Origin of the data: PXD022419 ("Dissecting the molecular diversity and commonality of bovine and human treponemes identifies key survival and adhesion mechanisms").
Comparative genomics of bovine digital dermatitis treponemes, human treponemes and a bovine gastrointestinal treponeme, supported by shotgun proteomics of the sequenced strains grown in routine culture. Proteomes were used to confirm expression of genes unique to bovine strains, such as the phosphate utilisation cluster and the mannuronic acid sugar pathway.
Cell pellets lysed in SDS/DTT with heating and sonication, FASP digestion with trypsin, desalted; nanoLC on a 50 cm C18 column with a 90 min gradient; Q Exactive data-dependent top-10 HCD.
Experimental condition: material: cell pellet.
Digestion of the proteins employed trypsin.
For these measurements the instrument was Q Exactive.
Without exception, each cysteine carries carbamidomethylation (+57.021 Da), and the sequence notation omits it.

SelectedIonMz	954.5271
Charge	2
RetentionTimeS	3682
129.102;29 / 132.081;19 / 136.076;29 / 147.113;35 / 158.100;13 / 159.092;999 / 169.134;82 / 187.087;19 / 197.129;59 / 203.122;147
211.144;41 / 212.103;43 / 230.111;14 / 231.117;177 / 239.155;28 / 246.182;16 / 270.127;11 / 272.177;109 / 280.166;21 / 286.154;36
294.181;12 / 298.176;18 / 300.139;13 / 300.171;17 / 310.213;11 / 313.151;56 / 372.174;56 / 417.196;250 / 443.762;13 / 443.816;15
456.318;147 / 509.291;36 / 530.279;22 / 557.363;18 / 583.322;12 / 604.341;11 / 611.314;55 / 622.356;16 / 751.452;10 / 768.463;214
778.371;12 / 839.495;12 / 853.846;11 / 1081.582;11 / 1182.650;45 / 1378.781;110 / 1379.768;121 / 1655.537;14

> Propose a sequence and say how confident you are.
MVWIPVTQGGAPNTPLVK
Assignment confidence: very strong, 99%

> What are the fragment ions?
147.113 y1 | 246.182 y2 | 456.318 y4 | 557.363 y5 | 768.463 y7 | 839.495 y8 | 1182.650 y12 | 1378.781 y14 | 231.117 b2 | 417.196 b3 | 530.279 b4 | 129.102 y1-H2O | 583.322 y12-NH3²⁺ | 203.122 a2 | 169.134 internal-PV-CO | 197.129 internal-PV | 211.144 internal-IP | 212.103 internal-PN | 272.177 internal-WI-CO | 280.166 internal-PVT-H2O | 286.154 internal-VW | 298.176 internal-PVT | 300.171 internal-WI | 310.213 internal-IPV | 313.151 internal-PNT | 622.356 internal-PNTPLV | 159.092 W immonium

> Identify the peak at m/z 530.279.
m/z 530.279 = b4; the first 4 residues (MVWI), charge 1+.